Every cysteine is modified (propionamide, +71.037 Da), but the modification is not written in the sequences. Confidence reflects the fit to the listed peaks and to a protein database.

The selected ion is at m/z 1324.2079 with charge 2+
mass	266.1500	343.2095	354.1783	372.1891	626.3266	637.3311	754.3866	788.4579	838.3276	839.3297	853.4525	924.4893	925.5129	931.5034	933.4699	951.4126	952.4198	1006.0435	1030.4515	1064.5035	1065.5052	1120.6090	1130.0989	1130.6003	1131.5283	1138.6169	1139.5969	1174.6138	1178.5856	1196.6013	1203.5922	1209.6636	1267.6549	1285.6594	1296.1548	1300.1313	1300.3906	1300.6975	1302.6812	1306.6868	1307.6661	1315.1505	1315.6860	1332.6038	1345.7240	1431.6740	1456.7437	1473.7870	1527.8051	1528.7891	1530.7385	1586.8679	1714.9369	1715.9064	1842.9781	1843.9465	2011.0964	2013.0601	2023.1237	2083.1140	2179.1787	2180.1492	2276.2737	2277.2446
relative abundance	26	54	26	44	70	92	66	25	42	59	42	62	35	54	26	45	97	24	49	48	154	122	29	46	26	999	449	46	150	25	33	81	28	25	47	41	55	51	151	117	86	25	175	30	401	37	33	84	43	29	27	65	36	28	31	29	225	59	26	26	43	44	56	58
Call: NKEPPAPAQQLQPQPVAVQGPEPAR
Match probability: 99%
Other possibilities: none
PTMs: none
Chemical formula: C116H187N35O36
Mass error: +5.1 ppm
Share of listed intensity explained: 58%
Measured neutral mass: 2646.401 Da
Stretches of unproven order: N1-E3, P5-A6, P7-A8, P13-Q14, P15-V16, G20-E22, P23-R25
Annotation:
  1138.62 y22²⁺
  1345.72 y13
  2011.10 y19
  1315.69 p-NH3²⁺
  1302.68 b12
  1120.61 y11
  637.33 b6
  1473.79 y14
  626.33 y6
  754.39 y7
  1586.87 y15
  924.49 y9
  343.21 y3
  1174.61 b11
  1130.60 y22-NH3²⁺ M+1
  372.19 b3
  2179.18 y21
  1527.81 b14
  853.45 y8
  1714.94 y16
  1456.74 y14-NH3
  1842.98 y17
  1130.10 y22-NH3²⁺
  266.15 int(PPA)
  354.18 b3-H2O
  933.47 b9
  1285.66 b12-NH3
  1006.04 y19²⁺

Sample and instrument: Sample species: Homo sapiens. The enzyme used for digestion was trypsin. MS2 spectra: HCD, acquired on Q Exactive HF.